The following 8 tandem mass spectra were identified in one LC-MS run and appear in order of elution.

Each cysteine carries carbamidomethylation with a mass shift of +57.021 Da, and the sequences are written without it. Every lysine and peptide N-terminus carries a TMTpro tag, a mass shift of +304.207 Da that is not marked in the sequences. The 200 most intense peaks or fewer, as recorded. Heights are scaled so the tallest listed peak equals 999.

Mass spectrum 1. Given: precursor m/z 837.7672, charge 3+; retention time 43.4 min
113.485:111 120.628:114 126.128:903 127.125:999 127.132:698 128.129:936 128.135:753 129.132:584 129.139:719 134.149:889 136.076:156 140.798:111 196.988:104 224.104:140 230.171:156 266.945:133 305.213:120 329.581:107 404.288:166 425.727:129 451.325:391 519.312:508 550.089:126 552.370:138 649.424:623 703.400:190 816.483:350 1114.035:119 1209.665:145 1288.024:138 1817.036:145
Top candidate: VDPSLMEDSDDGPSLPTK
Confidence: 0.90
Explained intensity: 81%; Backbone bonds with an ion: 7 of 17; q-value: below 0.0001
Ions assigned:
mz,ion
451.33,y1
552.37,y2
649.42,y3
404.29,b1
519.31,b2
703.40,b4
816.48,b5
126.13,tag reporter
127.13,tag reporter
127.13,tag reporter
128.13,tag reporter
128.14,tag reporter
129.13,tag reporter
129.14,tag reporter
134.15,tag reporter

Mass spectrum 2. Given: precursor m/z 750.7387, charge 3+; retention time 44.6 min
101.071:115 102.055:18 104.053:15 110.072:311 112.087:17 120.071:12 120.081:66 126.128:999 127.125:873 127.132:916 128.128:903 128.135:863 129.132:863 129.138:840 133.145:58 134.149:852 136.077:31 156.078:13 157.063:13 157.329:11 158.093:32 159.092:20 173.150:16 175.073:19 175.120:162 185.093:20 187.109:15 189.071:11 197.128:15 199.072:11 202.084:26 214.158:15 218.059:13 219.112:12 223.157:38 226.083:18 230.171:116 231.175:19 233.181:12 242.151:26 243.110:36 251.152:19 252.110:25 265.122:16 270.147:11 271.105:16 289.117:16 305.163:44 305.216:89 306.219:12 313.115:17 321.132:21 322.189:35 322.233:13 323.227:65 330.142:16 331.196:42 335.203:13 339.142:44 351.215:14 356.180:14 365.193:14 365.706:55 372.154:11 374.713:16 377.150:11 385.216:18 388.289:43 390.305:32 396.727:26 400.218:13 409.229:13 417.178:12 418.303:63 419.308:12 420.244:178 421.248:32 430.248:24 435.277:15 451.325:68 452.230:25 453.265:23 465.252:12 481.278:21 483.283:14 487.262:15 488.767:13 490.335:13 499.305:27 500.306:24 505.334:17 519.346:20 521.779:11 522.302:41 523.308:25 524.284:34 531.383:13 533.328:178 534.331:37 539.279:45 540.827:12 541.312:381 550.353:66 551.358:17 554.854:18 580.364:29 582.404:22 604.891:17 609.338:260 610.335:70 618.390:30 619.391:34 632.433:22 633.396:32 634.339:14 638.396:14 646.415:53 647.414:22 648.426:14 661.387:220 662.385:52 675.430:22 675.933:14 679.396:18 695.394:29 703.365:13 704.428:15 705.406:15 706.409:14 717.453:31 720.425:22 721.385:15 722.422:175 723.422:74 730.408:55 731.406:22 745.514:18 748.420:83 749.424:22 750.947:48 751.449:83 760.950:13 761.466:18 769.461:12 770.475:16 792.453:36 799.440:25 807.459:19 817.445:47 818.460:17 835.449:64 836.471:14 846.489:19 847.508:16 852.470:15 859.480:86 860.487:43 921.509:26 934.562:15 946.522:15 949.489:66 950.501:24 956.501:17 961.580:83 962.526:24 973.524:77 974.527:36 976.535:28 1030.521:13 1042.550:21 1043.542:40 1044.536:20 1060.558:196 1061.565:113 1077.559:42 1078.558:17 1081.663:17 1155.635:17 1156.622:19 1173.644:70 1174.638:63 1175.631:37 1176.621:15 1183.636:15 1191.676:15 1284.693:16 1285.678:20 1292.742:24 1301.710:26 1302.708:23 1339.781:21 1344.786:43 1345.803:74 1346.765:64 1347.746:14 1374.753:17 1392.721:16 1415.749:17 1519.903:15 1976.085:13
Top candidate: DLQSSNQLSNHISSLFR
Confidence: 0.90
Explained intensity: 77%; Backbone bonds with an ion: 16 of 16; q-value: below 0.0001
Ions assigned:
mz,ion
175.12,y1
322.19,y2
435.28,y3
522.30,y4
609.34,y5
722.42,y6
859.48,y7
430.25,y7++
973.52,y8
487.26,y8++
1060.56,y9
1173.64,y10
1301.71,y11
1415.75,y12
420.24,b1
533.33,b2
661.39,b3
748.42,b4
835.45,b5
949.49,b6
1077.56,b7
158.09,y1-NH3
305.16,y2-NH3
956.50,y8-NH3
1042.55,y9-H2O
521.78,y9-H2O++
1155.64,y10-H2O
1156.62,y10-NH3
730.41,b4-H2O
817.45,b5-H2O
505.33,a2
633.40,a3
720.43,a4
807.46,a5
157.06,SS-H2O internal
175.07,SS internal
202.08,SN internal
214.16,LQ-CO internal
223.16,HI-CO internal
242.15,LQ internal
243.11,NQ internal
251.15,HI internal
252.11,NH internal
271.11,SSN-H2O internal
289.12,SSN internal
321.13,SNH-H2O internal
330.14,SNQ internal
339.14,SNH internal
365.19,NHI internal
417.18,QSSN internal
452.23,LSNH internal
101.07,Q immonium
110.07,H immonium
112.09,R-NH3 immonium
120.08,F immonium
305.22,whole tag
126.13,tag reporter
127.13,tag reporter
127.13,tag reporter
128.13,tag reporter
128.14,tag reporter
129.13,tag reporter
129.14,tag reporter
133.15,tag reporter
134.15,tag reporter
306.22,whole tag isotope
421.25,b1 isotope
523.31,y4 isotope
534.33,b2 isotope
662.39,b3 isotope
723.42,y6 isotope
731.41,b4-H2O isotope
749.42,b4 isotope
860.49,y7 isotope
950.50,b6 isotope
974.53,y8 isotope
1061.57,y9 isotope
1078.56,b7 isotope
1174.64,y10 isotope
1302.71,y11 isotope
Probably co-isolated: LLDAEDVDVPSPDEK (3+, m/z 750.74): y1 451.33, b2 531.38, y2 580.36, b3 646.42, y3 695.39, b4 717.45, b5 846.49, y6 976.54

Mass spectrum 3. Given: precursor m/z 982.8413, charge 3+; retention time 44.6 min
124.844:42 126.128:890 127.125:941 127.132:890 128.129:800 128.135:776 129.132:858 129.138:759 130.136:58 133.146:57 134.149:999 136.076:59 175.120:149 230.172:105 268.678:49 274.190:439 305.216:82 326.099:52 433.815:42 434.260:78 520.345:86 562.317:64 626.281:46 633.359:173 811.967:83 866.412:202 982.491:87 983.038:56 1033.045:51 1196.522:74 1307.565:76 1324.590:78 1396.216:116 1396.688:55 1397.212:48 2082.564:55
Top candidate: EQALKELSDQAGSDFENSDVR
Confidence: 0.90
Explained intensity: 90%; Backbone bonds with an ion: 8 of 20; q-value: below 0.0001
Ions assigned:
mz,ion
175.12,y1
274.19,y2
866.41,y7
1196.52,y11
1324.59,y12
434.26,b1
562.32,b2
633.36,b3
811.97,b9++
1307.57,y12-NH3
305.22,whole tag
126.13,tag reporter
127.13,tag reporter
127.13,tag reporter
128.13,tag reporter
128.14,tag reporter
129.13,tag reporter
129.14,tag reporter
130.14,tag reporter
133.15,tag reporter
134.15,tag reporter

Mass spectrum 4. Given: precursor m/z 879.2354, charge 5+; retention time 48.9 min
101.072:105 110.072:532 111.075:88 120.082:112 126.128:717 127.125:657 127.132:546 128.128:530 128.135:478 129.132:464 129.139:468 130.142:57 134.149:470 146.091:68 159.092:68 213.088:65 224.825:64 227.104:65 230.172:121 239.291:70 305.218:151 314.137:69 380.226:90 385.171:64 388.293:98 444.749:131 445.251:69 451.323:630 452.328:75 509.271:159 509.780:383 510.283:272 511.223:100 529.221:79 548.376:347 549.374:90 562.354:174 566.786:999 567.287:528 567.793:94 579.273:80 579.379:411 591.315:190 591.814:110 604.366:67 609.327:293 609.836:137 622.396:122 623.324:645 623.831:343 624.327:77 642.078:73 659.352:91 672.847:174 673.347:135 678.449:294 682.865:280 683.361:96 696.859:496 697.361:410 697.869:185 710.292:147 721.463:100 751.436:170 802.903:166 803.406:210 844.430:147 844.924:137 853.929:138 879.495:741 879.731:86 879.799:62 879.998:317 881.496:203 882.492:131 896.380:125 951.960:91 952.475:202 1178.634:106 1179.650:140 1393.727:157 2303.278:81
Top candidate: AVEFHEDLFPDTAGSVPASDAHMWWAGDNQQVQK
Confidence: 0.90
Explained intensity: 65%; Backbone bonds with an ion: 11 of 33; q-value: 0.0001
Ions assigned:
mz,ion
451.32,y1
579.38,y2
678.45,y3
604.37,b3
751.44,b4
444.75,b5++
509.27,b6++
566.79,b7++
623.32,b8++
696.86,b9++
802.90,b11++
562.35,y2-NH3
844.43,b12-H2O++
951.96,b15-H2O++
213.09,PD internal
314.14,PDT internal
385.17,PDTA internal
101.07,Q immonium
110.07,H immonium
120.08,F immonium
159.09,W immonium
305.22,whole tag
126.13,tag reporter
127.13,tag reporter
127.13,tag reporter
128.13,tag reporter
128.14,tag reporter
129.13,tag reporter
129.14,tag reporter
130.14,tag reporter
134.15,tag reporter
111.08,H immonium isotope
445.25,b5++ isotope
452.33,y1 isotope
567.29,b7++ isotope
567.79,b7++ 2nd isotope
623.83,b8++ isotope
624.33,b8++ 2nd isotope
697.36,b9++ isotope
697.87,b9++ 2nd isotope
803.41,b11++ isotope

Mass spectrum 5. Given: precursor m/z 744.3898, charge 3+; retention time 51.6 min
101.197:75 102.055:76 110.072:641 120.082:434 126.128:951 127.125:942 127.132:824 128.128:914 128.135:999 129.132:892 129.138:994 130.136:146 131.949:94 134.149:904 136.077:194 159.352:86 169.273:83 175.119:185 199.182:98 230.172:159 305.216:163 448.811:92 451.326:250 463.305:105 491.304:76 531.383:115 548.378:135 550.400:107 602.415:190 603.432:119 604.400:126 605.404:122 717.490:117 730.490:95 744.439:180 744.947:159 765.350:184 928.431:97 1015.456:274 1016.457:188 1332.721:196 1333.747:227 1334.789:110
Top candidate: LLAAGTFTHSYPFCWR
Confidence: 0.90
Explained intensity: 79%; Backbone bonds with an ion: 7 of 15; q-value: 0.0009
Ions assigned:
mz,ion
175.12,y1
765.35,y5
928.43,y6
1015.46,y7
531.38,b2
602.42,b3
730.49,b5
110.07,H immonium
120.08,F immonium
136.08,Y immonium
305.22,whole tag
126.13,tag reporter
127.13,tag reporter
127.13,tag reporter
128.13,tag reporter
128.14,tag reporter
129.13,tag reporter
129.14,tag reporter
130.14,tag reporter
134.15,tag reporter
1016.46,y7 isotope

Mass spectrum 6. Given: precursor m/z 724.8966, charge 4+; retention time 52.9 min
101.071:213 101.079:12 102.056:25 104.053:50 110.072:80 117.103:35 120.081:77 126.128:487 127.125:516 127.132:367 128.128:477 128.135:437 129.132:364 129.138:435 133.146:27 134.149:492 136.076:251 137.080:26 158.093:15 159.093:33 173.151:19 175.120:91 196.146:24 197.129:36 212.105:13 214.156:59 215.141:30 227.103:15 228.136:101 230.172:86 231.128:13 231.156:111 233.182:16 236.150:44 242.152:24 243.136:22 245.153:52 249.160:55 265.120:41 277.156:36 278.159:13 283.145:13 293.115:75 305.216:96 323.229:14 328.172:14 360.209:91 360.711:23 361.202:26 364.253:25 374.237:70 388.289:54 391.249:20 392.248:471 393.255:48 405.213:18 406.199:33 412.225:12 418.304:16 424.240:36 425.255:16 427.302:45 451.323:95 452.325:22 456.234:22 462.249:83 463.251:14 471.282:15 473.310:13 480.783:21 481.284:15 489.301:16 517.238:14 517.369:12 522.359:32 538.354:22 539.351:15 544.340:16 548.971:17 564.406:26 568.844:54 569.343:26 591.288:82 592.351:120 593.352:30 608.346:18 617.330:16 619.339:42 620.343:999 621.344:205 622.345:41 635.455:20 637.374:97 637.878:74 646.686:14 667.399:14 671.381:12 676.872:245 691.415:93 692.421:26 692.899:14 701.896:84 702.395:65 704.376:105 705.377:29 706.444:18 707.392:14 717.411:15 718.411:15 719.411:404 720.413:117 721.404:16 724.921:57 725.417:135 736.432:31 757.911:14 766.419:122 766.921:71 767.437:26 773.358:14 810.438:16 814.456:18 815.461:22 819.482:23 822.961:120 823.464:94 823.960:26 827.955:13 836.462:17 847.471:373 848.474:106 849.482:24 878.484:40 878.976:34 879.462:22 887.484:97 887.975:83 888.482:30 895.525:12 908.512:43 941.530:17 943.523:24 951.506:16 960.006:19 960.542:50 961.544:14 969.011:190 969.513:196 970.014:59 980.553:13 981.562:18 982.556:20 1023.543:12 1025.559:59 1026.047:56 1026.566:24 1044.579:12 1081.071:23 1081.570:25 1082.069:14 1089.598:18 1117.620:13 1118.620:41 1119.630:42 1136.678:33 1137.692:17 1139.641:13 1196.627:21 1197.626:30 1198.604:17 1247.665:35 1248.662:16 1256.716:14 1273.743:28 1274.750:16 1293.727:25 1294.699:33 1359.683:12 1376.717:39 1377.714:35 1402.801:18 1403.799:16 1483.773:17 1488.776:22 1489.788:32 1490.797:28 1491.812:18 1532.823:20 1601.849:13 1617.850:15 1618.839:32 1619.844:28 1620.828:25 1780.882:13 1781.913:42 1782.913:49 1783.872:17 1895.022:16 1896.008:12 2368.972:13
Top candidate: SPMVQIYELEEHKIETWR
Confidence: 0.99
Explained intensity: 76%; Backbone bonds with an ion: 17 of 17; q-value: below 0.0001
Ions assigned:
mz,ion
175.12,y1
361.20,y2
462.25,y3
591.29,y4
704.38,y5
1136.68,y6
568.84,y6++
1273.74,y7
637.37,y7++
425.26,y7+++
1402.80,y8
701.90,y8++
766.42,y9++
822.96,y10++
548.97,y10+++
887.48,y11++
969.01,y12++
1025.56,y13++
1089.60,y14++
392.25,b1
489.30,b2
620.34,b3
719.41,b4
847.47,b5
158.09,y1-NH3
1256.72,y7-NH3
692.90,y8-H2O++
757.91,y9-NH3++
814.46,y10-NH3++
878.48,y11-H2O++
960.01,y12-H2O++
1081.07,y14-NH3++
943.52,b6-NH3
364.25,a1
592.35,a3
691.42,a4
819.48,a5
214.16,QI-CO internal
215.14,EL-CO internal
228.14,VQ internal
242.15,QI internal
243.14,EL internal
249.16,IY-CO internal
265.12,YE-CO internal
277.16,IY internal
293.12,YE internal
328.17,PMV internal
405.21,QIY internal
406.20,IYE internal
456.23,PMVQ internal
101.07,Q immonium
102.06,E immonium
104.05,M immonium
110.07,H immonium
136.08,Y immonium
159.09,W immonium
305.22,whole tag
126.13,tag reporter
127.13,tag reporter
127.13,tag reporter
128.13,tag reporter
128.14,tag reporter
129.13,tag reporter
129.14,tag reporter
133.15,tag reporter
134.15,tag reporter
137.08,Y immonium isotope
278.16,IY internal isotope
393.26,b1 isotope
463.25,y3 isotope
569.34,y6++ isotope
593.35,a3 isotope
621.34,b3 isotope
622.35,b3 2nd isotope
637.88,y7++ isotope
692.42,a4 isotope
702.40,y8++ isotope
705.38,y5 isotope
720.41,b4 isotope
766.92,y9++ isotope
823.46,y10++ isotope
823.96,y10++ 2nd isotope
848.47,b5 isotope
849.48,b5 2nd isotope
969.51,y12++ isotope
970.01,y12++ 2nd isotope
1081.57,y14-NH3++ isotope
1082.07,y14-NH3++ 2nd isotope
1137.69,y6 isotope
1274.75,y7 isotope
1403.80,y8 isotope

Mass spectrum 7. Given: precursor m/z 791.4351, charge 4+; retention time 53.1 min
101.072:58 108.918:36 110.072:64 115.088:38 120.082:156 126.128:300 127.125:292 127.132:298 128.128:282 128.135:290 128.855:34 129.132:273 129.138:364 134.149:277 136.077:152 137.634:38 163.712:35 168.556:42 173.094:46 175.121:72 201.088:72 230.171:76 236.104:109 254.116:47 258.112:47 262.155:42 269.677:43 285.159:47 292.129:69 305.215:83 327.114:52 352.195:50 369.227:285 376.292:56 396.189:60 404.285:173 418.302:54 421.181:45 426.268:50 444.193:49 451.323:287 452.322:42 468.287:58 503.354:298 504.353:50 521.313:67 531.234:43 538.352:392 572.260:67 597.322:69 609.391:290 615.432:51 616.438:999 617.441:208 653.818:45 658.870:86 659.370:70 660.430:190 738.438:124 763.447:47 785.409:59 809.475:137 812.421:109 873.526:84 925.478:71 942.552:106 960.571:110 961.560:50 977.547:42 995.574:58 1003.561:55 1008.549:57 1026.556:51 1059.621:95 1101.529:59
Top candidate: VVLPCSVQEYQVGQLYSVAEASK
Confidence: 0.99
Explained intensity: 70%; Backbone bonds with an ion: 12 of 22; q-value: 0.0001
Ions assigned:
mz,ion
451.32,y1
538.35,y2
269.68,y2++
609.39,y3
738.44,y4
809.48,y5
995.57,y7
404.29,b1
503.35,b2
616.44,b3
873.53,b5
960.57,b6
1059.62,b7
942.55,b6-H2O
376.29,a1
173.09,AE-CO internal
201.09,AE internal
285.16,QVG internal
292.13,YQ internal
444.19,PCSV internal
101.07,Q immonium
136.08,Y immonium
305.22,whole tag
126.13,tag reporter
127.13,tag reporter
127.13,tag reporter
128.13,tag reporter
128.14,tag reporter
129.13,tag reporter
129.14,tag reporter
134.15,tag reporter
452.32,y1 isotope
504.35,b2 isotope
617.44,b3 isotope

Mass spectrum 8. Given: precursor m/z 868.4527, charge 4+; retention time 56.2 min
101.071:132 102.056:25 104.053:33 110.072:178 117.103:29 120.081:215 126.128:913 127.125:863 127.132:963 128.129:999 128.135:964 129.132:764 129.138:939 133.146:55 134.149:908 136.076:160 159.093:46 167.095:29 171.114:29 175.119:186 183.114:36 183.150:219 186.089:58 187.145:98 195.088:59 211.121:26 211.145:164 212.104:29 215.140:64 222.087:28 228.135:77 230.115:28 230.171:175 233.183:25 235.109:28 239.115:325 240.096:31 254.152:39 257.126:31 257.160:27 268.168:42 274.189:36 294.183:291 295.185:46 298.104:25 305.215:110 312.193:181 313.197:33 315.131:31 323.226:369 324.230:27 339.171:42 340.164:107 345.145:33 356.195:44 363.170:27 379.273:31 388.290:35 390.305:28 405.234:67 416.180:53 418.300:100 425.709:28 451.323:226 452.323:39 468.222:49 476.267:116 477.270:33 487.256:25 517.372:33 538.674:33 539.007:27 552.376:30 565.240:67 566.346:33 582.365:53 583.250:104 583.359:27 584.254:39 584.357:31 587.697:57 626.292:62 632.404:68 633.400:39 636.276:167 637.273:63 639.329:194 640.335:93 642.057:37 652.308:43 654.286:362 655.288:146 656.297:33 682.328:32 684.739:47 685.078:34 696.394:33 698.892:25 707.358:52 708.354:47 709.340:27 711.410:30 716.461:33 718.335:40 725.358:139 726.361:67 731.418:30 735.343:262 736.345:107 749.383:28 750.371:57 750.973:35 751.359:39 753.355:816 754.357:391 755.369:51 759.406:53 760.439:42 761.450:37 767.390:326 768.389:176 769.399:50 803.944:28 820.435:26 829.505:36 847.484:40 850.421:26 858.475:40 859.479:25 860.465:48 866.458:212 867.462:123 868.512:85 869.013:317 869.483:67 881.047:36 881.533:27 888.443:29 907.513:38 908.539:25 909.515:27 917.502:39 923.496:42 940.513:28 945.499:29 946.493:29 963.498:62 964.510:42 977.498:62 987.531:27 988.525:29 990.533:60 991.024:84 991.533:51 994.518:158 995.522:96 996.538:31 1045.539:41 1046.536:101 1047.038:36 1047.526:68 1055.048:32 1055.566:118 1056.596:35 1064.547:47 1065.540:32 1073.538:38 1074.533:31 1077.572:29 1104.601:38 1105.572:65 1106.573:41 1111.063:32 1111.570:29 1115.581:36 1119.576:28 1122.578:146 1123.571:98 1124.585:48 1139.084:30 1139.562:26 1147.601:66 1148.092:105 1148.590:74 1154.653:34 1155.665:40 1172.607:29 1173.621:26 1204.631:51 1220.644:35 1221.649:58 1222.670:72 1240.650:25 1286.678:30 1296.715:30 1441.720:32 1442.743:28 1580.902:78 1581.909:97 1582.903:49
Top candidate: THTQDAVPLTLGQEFSGYVQQVQYAMVR
Confidence: 0.90
Explained intensity: 53%; Backbone bonds with an ion: 11 of 27; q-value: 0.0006
Ions assigned:
mz,ion
175.12,y1
274.19,y2
405.23,y3
476.27,y4
639.33,y5
767.39,y6
866.46,y7
994.52,y8
1122.58,y9
1221.65,y10
1441.72,y12
257.16,y2-NH3
750.37,y6-NH3
977.50,y8-NH3
1204.63,y10-NH3
963.50,b15-NH3++
268.17,AVP internal
294.18,PLT-H2O internal
312.19,PLT internal
315.13,QDA internal
345.15,TQD internal
356.20,VQQ internal
363.17,QYA internal
416.18,TQDA internal
101.07,Q immonium
102.06,E immonium
104.05,M immonium
110.07,H immonium
120.08,F immonium
136.08,Y immonium
305.22,whole tag
126.13,tag reporter
127.13,tag reporter
127.13,tag reporter
128.13,tag reporter
128.14,tag reporter
129.13,tag reporter
129.14,tag reporter
133.15,tag reporter
134.15,tag reporter
295.19,PLT-H2O internal isotope
313.20,PLT internal isotope
477.27,y4 isotope
640.34,y5 isotope
768.39,y6 isotope
769.40,y6 2nd isotope
867.46,y7 isotope
995.52,y8 isotope

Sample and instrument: Species sampled: Mus musculus. Recorded for this sample: material: medial prefrontal cortex. Cleavage enzyme: trypsin. Tandem mass spectra were obtained on Orbitrap Fusion Lumos.